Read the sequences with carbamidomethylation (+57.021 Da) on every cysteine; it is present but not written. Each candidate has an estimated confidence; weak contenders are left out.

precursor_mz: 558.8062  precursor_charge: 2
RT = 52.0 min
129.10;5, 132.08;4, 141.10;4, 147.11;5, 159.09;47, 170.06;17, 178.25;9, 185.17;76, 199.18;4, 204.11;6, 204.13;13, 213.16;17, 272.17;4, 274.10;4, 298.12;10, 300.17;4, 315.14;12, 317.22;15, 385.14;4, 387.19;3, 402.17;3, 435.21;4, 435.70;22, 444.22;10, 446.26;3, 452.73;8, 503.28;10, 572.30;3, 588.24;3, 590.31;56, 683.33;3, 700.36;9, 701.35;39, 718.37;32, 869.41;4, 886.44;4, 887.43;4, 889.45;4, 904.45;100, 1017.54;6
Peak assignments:
y1: 147.11
y2: 204.13
y3: 317.22
y4: 446.26
y5: 503.28
y6: 590.31
y7: 718.37
y8: 904.45
y8^2: 452.73
y9: 1017.54
b2: 213.16
y1-H2O: 129.10
y7-H2O: 700.36
y7-NH3: 701.35
y8-H2O: 886.44
y8-NH3: 887.43
y8-NH3^2: 444.22
a2: 185.17
int SGE: 274.10
int WQ: 315.14
int SGEL: 387.19
imm W: 159.09
Ranked matches:
1) VIWQSGELGK, 0.99
Modified residues: none
Chemical formula: C51H81N13O15
Monoisotopic mass: 1115.5975 Da
Bond coverage: 9 of 9
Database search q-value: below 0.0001
Residues whose order the peaks leave open: none

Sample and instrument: Sample from Moorella thermoacetica ATCC 39073. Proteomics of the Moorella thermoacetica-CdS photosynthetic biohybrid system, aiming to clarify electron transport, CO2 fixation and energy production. Experimental condition: strain: ATCC 39073. The digesting enzyme was trypsin. Recorded with HCD fragmentation (instrument: Orbitrap Fusion Lumos).